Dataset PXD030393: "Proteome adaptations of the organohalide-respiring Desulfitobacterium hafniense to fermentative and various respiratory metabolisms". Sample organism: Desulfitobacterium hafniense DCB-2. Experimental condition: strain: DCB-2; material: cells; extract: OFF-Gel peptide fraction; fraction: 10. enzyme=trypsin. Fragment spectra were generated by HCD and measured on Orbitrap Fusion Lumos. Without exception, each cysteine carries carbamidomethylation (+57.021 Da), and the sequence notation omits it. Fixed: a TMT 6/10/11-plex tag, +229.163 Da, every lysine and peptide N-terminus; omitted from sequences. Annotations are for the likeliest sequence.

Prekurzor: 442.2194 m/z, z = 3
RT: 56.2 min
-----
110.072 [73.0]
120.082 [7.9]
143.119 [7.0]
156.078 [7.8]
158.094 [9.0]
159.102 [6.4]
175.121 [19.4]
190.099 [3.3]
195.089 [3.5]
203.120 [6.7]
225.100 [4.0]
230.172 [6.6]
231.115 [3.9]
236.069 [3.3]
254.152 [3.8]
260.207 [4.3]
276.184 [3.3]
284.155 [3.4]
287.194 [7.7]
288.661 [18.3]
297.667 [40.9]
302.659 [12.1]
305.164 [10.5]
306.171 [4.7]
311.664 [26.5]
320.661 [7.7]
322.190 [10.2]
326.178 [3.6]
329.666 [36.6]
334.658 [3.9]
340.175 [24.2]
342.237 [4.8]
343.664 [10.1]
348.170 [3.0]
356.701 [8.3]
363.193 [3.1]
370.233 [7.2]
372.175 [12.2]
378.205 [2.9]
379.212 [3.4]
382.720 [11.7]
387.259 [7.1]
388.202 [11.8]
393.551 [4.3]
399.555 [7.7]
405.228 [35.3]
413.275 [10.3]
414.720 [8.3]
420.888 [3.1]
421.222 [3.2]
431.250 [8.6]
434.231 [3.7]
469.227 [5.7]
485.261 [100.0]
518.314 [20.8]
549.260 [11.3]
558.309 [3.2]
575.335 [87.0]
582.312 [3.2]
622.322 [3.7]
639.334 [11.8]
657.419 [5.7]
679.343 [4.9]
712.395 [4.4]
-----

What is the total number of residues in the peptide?
The peptide has 9 residues.

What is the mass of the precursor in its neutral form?
The value is 1323.636 Da, the product of (m/z − 1.00728) and 3.

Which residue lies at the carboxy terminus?
Arginine, symbol R.

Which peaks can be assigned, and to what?
110.072 = immonium H, 120.082 = immonium F, 158.094 = y1-NH3, 175.121 = y1, 230.172 = intact tag, 287.194 = b1, 305.164 = y2-NH3, 322.190 = y2, 334.658 = b4-H2O++, 343.664 = b4++, 370.233 = b2-CH4SO, 372.175 = b5++, 405.228 = y3-CH4SO, 420.888 = precursor-CH4SO+++, 421.222 = precursor-CH4SO+++ isotope, 434.231 = b2, 469.227 = y3, 485.261 = b3-CH4SO, 518.314 = y4-CH4SO, 549.260 = b3, 575.335 = y5-CH4SO, 582.312 = y4, 622.322 = b4-CH4SO, 639.334 = y5, 679.343 = b5-CH4SO, 712.395 = y6-CH4SO

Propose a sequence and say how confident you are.
GM[Oxidation]DHGIM[Oxidation]FR
Estimated confidence: 0.99

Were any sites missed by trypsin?
None were missed.

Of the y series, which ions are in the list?
y1, y2, y3, y4 and y5.

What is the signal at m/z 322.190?
m/z 322.190 is identified as y2, representing the last 2 residues (FR), charge 1+.